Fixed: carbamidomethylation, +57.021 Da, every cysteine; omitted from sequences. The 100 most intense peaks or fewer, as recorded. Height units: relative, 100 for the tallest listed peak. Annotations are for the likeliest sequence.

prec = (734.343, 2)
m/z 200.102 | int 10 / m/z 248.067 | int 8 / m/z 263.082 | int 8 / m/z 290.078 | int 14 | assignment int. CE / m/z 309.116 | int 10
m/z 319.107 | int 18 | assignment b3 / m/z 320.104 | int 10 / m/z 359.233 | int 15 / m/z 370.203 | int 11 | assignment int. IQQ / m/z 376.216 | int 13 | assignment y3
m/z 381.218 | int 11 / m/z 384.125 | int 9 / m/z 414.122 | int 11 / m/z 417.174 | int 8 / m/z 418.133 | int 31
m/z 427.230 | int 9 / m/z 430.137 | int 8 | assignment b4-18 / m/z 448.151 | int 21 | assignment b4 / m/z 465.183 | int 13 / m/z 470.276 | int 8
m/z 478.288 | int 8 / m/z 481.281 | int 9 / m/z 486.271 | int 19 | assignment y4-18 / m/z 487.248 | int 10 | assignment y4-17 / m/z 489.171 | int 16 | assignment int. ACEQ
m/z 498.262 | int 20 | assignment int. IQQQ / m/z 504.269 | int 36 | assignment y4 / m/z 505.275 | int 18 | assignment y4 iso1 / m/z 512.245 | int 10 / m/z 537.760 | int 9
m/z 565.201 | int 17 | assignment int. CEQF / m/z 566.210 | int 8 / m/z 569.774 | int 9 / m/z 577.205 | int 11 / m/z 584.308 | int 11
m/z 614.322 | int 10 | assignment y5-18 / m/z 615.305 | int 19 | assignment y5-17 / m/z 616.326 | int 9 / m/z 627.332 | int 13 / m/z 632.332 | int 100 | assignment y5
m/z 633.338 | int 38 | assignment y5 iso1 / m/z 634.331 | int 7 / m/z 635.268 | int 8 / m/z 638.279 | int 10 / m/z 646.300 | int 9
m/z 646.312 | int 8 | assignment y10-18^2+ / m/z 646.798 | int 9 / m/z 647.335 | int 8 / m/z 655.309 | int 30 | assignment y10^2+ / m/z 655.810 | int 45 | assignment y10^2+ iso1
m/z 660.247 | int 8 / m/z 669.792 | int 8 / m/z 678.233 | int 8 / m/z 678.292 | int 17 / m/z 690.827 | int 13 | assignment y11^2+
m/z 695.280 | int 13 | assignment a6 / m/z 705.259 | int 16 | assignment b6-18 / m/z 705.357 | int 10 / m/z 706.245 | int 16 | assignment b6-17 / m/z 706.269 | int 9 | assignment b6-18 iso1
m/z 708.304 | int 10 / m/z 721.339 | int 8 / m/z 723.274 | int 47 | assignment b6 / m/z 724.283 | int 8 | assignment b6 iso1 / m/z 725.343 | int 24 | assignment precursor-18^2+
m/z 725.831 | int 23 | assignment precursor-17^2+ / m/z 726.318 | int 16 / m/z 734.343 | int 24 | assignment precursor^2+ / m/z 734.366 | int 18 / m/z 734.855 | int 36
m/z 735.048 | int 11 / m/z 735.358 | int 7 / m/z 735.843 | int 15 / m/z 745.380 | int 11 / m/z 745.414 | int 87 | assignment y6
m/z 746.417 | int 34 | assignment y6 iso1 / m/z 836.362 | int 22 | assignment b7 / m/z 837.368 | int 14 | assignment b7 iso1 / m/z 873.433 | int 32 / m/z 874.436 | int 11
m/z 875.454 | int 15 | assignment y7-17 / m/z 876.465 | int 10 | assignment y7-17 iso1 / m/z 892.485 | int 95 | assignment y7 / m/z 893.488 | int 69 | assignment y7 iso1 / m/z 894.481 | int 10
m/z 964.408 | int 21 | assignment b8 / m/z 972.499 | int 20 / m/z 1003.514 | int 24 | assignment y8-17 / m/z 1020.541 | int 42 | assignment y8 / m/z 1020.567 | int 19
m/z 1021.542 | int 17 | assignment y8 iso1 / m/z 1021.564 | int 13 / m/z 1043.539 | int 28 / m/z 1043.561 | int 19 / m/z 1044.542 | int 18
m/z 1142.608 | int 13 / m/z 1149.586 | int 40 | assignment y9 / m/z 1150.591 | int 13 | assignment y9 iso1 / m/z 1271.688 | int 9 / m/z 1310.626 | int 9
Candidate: SACEQFIQQQTK
Confidence: confident
Modifications: only the fixed ones
Molecular formula: C61H98N18O22S
Theoretical neutral mass: 1466.6824 Da
Backbone bonds with an ion: 9 of 11
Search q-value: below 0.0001
Protein match: Conserved oligomeric Golgi complex subunit 3 (COG3, Q96JB2)
Organism: Homo sapiens
Precursor neutral mass: 1466.671 Da

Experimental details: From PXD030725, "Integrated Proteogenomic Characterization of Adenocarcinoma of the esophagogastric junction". This sample is of Homo sapiens origin. Protease: trypsin. Instrument | autoflex.